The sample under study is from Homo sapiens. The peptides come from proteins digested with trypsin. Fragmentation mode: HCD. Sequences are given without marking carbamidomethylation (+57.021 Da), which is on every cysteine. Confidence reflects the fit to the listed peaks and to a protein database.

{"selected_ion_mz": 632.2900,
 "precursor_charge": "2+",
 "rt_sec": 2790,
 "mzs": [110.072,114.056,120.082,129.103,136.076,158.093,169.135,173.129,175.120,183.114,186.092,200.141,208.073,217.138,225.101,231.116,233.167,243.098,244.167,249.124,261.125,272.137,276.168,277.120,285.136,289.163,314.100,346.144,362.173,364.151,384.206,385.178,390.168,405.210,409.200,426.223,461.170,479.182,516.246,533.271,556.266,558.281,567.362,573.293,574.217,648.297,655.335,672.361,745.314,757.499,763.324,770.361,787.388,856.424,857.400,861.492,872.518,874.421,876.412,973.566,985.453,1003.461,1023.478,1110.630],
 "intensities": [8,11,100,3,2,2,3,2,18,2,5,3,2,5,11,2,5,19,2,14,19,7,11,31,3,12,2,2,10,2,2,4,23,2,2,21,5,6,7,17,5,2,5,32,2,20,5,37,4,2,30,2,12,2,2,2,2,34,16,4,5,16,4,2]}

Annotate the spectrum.
175.12: y1, 289.16: y2, 426.22: y3, 573.29: y4, 672.36: y5, 787.39: y6, 874.42: y7, 1003.46: y8, 114.06: b1, 261.13: b2, 390.17: b3, 158.09: y1-NH3, 272.14: y2-NH3, 409.20: y3-NH3, 556.27: y4-NH3, 655.34: y5-NH3, 770.36: y6-NH3, 857.40: y7-NH3, 985.45: y8-H2O, 574.22: b5-H2O, 362.17: a3, 249.12: int. FE-CO, 277.12: int. FE, 285.14: int. FH, 346.14: int. FES-H2O, 364.15: int. FES, 384.21: int. VFH, 479.18: int. FESD, 110.07: Imm-H, 120.08: Imm-F

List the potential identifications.
1) [+42.0106]-AFESDVFHNR (confidence 90%)

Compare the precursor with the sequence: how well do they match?
Theoretical m/z = 632.2913, thus error = -2.0 ppm.

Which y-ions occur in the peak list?
y1, y2, y3, y4, y5, y6, y7 and y8.

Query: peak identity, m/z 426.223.
The annotation at m/z 426.223 is y3, which stands for the last 3 residues (HNR), charge 1+.